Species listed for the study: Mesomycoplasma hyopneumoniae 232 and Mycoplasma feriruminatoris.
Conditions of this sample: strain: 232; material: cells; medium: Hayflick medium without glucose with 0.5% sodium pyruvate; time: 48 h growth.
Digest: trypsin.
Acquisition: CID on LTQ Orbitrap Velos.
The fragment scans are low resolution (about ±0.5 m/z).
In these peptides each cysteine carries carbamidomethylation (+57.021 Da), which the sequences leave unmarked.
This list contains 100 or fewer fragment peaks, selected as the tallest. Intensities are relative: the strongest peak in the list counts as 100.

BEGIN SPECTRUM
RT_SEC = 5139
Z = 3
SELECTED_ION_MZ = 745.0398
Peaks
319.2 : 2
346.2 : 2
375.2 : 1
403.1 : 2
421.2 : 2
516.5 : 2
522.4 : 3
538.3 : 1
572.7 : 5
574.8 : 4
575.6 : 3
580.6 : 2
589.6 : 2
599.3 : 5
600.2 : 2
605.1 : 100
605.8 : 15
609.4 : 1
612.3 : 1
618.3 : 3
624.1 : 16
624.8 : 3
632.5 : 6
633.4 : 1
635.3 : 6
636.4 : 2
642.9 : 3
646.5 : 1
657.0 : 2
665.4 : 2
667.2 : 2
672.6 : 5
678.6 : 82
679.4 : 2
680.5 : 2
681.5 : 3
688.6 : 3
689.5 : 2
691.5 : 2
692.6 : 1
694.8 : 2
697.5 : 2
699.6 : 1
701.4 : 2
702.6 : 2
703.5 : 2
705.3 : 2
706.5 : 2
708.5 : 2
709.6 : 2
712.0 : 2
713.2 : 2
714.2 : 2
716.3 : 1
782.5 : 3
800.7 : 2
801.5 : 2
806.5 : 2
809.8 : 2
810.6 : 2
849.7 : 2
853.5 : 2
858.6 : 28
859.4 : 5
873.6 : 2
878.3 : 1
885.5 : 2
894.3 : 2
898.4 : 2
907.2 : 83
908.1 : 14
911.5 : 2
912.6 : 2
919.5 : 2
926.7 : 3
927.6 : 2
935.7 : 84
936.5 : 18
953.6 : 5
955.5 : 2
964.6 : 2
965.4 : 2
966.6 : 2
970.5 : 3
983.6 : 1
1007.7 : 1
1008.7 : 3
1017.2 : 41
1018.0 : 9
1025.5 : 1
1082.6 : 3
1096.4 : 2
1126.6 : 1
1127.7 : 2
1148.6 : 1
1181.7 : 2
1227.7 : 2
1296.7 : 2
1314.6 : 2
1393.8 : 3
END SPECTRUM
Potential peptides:
1. SLYGPPQNLDNDHFIAYLR (confident)
Mods: none; Elemental formula: C102H149N27O30; Theoretical neutral mass: 2232.0964 Da; Mass error: +0.5 ppm; Share of listed intensity explained: 68%; Taxon: Mesomycoplasma hyopneumoniae
Annotation: 605.1 -> y15+++ | 935.7 -> y16++ | 907.2 -> y15++ | 678.6 -> y17+++ | 1017.2 -> y17++ | 858.6 -> y14++ | 624.1 -> y16+++ or y10-NH3++ | 632.5 -> y10++ | 635.3 -> y5+ | 574.8 -> y9++ | 970.5 -> b9+ | 782.5 -> y6+ | 522.4 -> y4+ | 421.2 -> b4+ | 636.4 -> y5+ isotope | 919.5 -> y7+